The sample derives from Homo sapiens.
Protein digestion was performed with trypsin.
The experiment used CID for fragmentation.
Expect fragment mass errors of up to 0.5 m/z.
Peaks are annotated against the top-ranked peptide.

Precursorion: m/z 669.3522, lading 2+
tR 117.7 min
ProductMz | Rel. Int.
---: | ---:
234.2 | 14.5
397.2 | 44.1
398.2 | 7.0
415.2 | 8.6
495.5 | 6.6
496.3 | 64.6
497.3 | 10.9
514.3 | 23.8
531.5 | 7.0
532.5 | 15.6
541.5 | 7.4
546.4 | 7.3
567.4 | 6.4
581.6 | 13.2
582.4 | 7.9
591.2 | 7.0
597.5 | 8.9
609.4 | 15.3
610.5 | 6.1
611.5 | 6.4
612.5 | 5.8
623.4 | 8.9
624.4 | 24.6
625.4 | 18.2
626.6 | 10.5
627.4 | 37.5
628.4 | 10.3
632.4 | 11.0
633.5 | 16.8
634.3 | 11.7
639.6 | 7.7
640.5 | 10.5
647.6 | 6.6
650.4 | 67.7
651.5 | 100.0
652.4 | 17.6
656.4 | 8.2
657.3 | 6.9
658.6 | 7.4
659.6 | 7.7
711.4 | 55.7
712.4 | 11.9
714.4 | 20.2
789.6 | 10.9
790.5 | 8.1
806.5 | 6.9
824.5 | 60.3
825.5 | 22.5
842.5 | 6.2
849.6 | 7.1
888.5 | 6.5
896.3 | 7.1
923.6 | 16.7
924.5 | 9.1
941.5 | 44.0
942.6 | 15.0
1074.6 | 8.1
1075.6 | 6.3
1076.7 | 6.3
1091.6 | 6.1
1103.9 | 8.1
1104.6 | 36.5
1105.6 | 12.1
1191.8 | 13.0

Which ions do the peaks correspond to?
{"496.3": "y4", "824.5": "y7", "711.4": "y6", "397.2": "y3", "941.5": "b9", "627.4": "b6", "1104.6": "b10", "624.4": "y5", "514.3": "b5", "714.4": "b7", "923.6": "y8", "532.5": "y10-18(2+)", "609.4": "b6-18", "942.6": "b9+i", "234.2": "y2", "1105.6": "b10+i", "712.4": "y6+i", "497.3": "y4+i", "628.4": "b6+i", "415.2": "b4", "541.5": "y10(2+)", "806.5": "y7-18", "1076.7": "a10", "842.5": "b8", "610.5": "b6-18+i"}

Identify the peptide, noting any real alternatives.
(fo)-EVGTVLSQVYSK
Est. probability: 0.85
Other candidates: another sequence or form (0.15)

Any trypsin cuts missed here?
No missed cleavages.

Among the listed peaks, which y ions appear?
y2, y3, y4, y5, y6, y7, y8 and y10.

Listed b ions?
b4, b5, b6, b7, b8, b9 and b10.